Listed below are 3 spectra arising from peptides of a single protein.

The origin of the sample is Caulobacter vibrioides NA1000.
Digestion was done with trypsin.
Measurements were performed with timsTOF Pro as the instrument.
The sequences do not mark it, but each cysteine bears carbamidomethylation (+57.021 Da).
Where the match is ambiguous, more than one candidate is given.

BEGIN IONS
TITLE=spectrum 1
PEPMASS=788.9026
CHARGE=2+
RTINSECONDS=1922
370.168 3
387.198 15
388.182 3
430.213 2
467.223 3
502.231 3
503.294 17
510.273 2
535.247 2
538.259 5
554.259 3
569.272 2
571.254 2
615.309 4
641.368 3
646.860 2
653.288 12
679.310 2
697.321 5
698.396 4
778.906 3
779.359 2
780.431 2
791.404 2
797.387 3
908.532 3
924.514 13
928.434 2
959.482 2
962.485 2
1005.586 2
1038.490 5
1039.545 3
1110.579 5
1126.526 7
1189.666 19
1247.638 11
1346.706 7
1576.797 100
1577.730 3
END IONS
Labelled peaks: y3 +PDR = 387.198, y4 +D = 502.231, y5 +I = 615.309, y8 +PLV = 924.514, y9 +D = 1039.545, y10 +A = 1110.579, y11 +H = 1247.638, y12 +V = 1346.706, b4 = 467.223, b5 +A = 538.259, b6 +D = 653.288, b9 +PLV = 962.485, y3-NH3 = 370.168, precursor = 1576.797
Assignment: TEVHADPLVIDPDR
Assignment confidence: 0.99
Likely also present: AGSATPSPPIGPALGQR/2 at m/z 788.93, with b5 = 388.182, y6 = 641.368, y7 = 698.396, y9 = 908.532, y10 = 1005.586, y12 = 1189.666

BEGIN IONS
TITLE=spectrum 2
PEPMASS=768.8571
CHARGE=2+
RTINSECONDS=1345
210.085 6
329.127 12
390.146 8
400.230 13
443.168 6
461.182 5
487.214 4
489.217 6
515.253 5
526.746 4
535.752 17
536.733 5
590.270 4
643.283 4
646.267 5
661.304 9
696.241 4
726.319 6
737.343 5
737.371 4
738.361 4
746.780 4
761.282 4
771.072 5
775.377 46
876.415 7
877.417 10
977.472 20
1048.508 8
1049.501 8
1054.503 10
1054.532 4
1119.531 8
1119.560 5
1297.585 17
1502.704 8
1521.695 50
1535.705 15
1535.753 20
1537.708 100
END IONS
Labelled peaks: y3 +PQR = 400.230, y4 +D = 515.253, y6 +PY = 775.377, y7 +T = 876.415, y8 +T = 977.472, y9 +A = 1048.508, y10 +A = 1119.531, b5 = 489.217, b7 +AT = 661.304, b3-H2O = 329.127, b7-H2O = 643.283, int SCAA = 390.146
Assignment: VSCAAATTPYDPQR
Assignment confidence: 0.99

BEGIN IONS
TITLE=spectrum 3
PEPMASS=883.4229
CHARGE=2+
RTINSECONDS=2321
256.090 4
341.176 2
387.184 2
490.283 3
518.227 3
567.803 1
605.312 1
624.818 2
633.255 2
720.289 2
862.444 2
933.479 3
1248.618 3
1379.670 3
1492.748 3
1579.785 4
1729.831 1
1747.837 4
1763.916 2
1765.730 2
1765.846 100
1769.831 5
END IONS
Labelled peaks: y4 = 490.283, y5 +D = 605.312, y7 +EK = 862.444, y8 +A = 933.479, y11 +DSL = 1248.618, y11^2 = 624.818, y12 +M = 1379.670, y13 +L = 1492.748, y14 +S = 1579.785, b4 = 387.184, b5 +M = 518.227, b6 +D = 633.255, b7 +S = 720.289, b3-H2O = 256.090, precursor = 1765.846
Assignment: DASLMDSLAEKDALMR
Assignment confidence: 0.99

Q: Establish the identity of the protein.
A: histidine kinase (phyK, A0A0H3CDH4).

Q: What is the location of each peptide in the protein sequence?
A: VSCAAATTPYDPQR (113-126), DASLMDSLAEKDALMR (352-367), TEVHADPLVIDPDR (455-468).

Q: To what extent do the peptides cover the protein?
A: Coverage = 44/567 residues = 8%.